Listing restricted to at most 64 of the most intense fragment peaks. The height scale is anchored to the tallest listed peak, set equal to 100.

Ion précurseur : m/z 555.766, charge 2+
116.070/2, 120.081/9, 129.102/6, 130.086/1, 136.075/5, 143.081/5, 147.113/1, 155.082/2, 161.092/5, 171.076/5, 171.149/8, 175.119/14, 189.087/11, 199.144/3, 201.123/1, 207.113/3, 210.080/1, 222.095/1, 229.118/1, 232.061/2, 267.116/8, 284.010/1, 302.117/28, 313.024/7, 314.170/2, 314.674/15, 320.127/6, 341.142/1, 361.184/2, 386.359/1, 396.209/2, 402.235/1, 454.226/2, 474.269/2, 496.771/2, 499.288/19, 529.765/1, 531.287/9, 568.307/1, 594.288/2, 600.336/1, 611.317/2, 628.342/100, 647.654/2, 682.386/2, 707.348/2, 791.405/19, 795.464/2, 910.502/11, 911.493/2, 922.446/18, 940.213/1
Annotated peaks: 175.119 [y1 +R], 361.184 [y3 +AD], 474.269 [y4 +I], 531.287 [y5 +G], 628.342 [y6 +P], 314.674 [y6(2+)], 791.405 [y7 +Y], 396.209 [y7(2+)], 922.446 [y8 +M], 189.087 [b2 +ST], 320.127 [b3 +M], 611.317 [y6-NH3], 171.076 [b2-H2O], 302.117 [b3-H2O], 161.092 [a2], 155.082 [internal-PG], 454.226 [internal-PGIAD], 136.075 [imm Y]
Ranking:
#1 STMYPGIADR | 99%
Modifications: none | Organism: Homo sapiens | Observed mass: 1109.517 Da

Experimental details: Biological source: Homo sapiens. Tandem mass spectra were obtained by HCD.